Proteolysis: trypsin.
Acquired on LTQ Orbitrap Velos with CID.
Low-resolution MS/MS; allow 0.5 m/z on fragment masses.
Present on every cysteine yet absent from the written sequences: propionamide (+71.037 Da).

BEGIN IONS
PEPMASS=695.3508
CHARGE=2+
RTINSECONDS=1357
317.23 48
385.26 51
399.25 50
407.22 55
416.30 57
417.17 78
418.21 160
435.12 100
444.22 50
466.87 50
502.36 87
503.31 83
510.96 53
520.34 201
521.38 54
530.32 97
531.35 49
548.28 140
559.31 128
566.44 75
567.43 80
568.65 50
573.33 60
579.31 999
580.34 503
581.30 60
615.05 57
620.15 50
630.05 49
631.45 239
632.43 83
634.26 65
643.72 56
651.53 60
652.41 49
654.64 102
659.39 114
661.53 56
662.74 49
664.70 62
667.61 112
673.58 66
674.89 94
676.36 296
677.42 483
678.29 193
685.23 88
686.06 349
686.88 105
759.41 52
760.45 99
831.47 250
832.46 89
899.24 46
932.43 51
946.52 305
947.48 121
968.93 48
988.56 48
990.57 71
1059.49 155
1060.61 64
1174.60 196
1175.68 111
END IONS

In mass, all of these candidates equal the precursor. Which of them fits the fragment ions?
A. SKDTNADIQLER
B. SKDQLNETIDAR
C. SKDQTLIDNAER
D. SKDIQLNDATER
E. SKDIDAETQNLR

SKDIDAETQNLR, listed as E. Totals of matched b and y ions: 5 for A, 5 for B, 5 for C, 7 for D and 14 for E.

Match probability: 99%
Peak identities: y4 = 530.32, y5 = 631.45, y6 = 760.45, y7 = 831.47, y8 = 946.52, y9 = 1059.49, y10 = 1174.60, b4 = 444.22, b5 = 559.31, b7 = 759.41, b9 = 988.56, y3-NH3 = 385.26, p-H2O++ = 686.06, y5 iso1 = 632.43, y7 iso1 = 832.46, y8 iso1 = 947.48, y9 iso1 = 1060.61, y10 iso1 = 1175.68